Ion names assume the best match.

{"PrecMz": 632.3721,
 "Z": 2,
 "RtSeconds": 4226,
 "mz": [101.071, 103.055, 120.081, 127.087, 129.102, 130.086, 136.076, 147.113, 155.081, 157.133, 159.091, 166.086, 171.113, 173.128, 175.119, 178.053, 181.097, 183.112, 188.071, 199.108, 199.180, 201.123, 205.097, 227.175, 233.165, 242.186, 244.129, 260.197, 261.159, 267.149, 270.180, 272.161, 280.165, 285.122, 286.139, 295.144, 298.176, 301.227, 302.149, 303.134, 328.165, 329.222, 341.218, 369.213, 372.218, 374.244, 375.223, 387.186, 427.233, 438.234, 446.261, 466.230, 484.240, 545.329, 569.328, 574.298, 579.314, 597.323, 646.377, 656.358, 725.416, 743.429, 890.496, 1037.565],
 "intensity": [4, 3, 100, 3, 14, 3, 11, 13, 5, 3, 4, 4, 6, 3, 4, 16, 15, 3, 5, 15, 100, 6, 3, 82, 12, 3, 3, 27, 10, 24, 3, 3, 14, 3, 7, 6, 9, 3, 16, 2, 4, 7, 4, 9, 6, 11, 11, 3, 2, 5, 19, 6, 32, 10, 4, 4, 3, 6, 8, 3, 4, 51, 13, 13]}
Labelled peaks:
147.11  y1 +K
260.20  y2 +L
375.22  y3 +D
446.26  y4 +A
545.33  y5 +V
646.38  y6 +T
743.43  y7 +P
372.22  y7^2
890.50  y8 +F
1037.57  y9 +F
227.18  b2 +IL
374.24  b3 +F
129.10  y1-H2O
130.09  y1-NH3
242.19  y2-H2O
725.42  y7-H2O
199.18  a2
171.11  internal-VA
173.13  internal-TV-CO
181.10  internal-PT-H2O
183.11  internal-TV-H2O
199.11  internal-PT
201.12  internal-TV
233.17  internal-LF-CO
261.16  internal-LF
267.15  internal-FF-CO
272.16  internal-TVA
280.17  internal-PTV-H2O
286.14  internal-VAD
295.14  internal-FF
298.18  internal-PTV
369.21  internal-PTVA
387.19  internal-TVAD
484.24  internal-PTVAD
597.32  internal-PTVADL
120.08  immonium F
Suggested sequence: ILFFPTVADLK, probability 0.99
Monoisotopic mass: 1262.7275 Da; Precursor mass error: +1.7 ppm; Intensity explained: 83%; Order not fixed by the main ion series: none

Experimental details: Derived from Synechococcus elongatus PCC 7942 = FACHB-805. The sample: strain: PCC 7942; material: isolated thylakoid membranes; genotype: wild type; medium: BG11; treatment: growth light (40 µmol photons m-2 s-1); time: 14 days. The digest was prepared with trypsin. Spectra were acquired on Q Exactive.